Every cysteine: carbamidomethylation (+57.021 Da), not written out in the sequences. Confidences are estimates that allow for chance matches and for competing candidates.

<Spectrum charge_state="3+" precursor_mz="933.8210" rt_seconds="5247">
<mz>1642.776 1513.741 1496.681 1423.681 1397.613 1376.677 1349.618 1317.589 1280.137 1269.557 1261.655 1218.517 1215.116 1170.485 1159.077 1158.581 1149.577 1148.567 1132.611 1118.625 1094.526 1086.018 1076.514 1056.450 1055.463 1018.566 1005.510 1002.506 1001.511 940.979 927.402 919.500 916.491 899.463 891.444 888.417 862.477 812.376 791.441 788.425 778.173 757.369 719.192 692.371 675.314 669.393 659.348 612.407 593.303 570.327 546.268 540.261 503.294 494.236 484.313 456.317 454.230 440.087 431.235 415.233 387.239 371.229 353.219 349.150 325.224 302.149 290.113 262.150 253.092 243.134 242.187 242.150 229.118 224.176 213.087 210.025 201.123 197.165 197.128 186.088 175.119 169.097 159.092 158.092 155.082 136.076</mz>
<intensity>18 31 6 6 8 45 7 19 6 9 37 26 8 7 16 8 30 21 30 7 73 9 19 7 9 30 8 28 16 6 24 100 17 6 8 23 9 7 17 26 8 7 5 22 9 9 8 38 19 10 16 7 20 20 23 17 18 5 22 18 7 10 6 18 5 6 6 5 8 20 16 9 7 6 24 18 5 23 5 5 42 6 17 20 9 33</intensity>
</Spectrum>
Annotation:
y(1)	175.119
y(4)	494.236
y(5)	593.303
y(6)	692.371
y(7)	791.441
y(8)	862.477
y(9)	919.500
y(10)	1018.566
y(11)	1132.611
y(12)	1261.655
y(13)	1376.677
y(14)	1513.741
y(14)(2+)	757.369
y(15)	1642.776
y(20)(2+)	1094.526
y(21)(2+)	1158.581
y(22)(2+)	1215.116
b(2)	242.187
b(3)	371.229
b(4)	484.313
b(5)	612.407
b(15)(2+)	891.444
b(16)(2+)	940.979
y(1)-17	158.092
y(20)-17(2+)	1086.018
y(21)-18(2+)	1149.577
b(2)-18	224.176
b(3)-18	353.219
a(4)	456.317
PG internal	155.082
IE internal	243.134
HD internal	253.092
PGF internal	302.149
PGFL internal	415.233
PGFLME internal	675.314
y(21)(2+) isotope	1159.077
Sequences that fit:
#1 KIELKPGFLMEHDENVGAVVVGFDR (very strong, 99%)
Modified residues: none | Elemental formula: C126H199N33O37S | Monoisotopic mass: 2798.4425 Da | Precursor mass error: -0.5 ppm | Bonds covered: 17 of 24 | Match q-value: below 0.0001 | Protein: phosphoglycolate phosphatase (KK1_018788, A0A151TAW7) | Residues: 202-226 | Taxon: Cajanus cajan

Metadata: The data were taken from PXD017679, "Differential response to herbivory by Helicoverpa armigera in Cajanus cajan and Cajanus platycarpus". The sample analysed here came from Cajanus cajan. Conditions of this sample: material: leaf. Peptides were produced with trypsin as the protease. MS instrument: Q Exactive HF.